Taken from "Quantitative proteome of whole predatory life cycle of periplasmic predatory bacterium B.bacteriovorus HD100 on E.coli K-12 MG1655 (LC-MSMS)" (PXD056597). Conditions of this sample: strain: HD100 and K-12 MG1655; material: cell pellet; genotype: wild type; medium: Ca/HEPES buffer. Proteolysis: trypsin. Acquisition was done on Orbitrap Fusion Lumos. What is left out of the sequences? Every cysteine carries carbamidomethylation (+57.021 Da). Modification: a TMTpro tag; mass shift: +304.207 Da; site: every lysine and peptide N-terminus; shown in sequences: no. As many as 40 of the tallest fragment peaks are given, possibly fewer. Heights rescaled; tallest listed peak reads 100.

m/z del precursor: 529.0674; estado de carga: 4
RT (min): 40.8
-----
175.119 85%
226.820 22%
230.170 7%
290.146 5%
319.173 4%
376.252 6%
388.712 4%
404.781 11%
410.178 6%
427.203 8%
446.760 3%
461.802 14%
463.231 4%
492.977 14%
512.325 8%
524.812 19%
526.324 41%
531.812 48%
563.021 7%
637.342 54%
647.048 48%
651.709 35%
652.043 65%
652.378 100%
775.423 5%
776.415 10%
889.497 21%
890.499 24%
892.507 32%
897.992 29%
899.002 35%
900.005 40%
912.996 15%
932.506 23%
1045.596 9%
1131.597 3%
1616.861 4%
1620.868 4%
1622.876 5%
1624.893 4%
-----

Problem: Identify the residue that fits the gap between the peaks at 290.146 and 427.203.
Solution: Peak-to-peak difference 137.057; matches histidine (H), residue mass 137.059.

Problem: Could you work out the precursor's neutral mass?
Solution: 2112.240 Da = 4 × (m/z − 1.00728).

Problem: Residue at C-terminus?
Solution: Arginine [R].

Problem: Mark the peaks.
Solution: 175.119 = y1; 290.146 = y2; 319.173 = y5²⁺; 376.252 = b1; 388.712 = y6-NH3²⁺; 404.781 = b2²⁺; 410.178 = y3-NH3; 427.203 = y3; 446.760 = y7²⁺; 461.802 = b3²⁺; 463.231 = internal PLHD; 492.977 = b8³⁺; 524.812 = precursor-NH3⁴⁺; 526.324 = b4²⁺; 531.812 = y9²⁺; 563.021 = b10³⁺; 637.342 = y5; 647.048 = b12³⁺; 776.415 = y6-NH3; 892.507 = y7; 932.506 = y8-NH3; 1045.596 = y9-NH3

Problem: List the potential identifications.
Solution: AKNEIGVRPLHDR, 0.99

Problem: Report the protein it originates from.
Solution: Co-chaperonin GroES (groES, Q6MRI2), residues 2 to 14.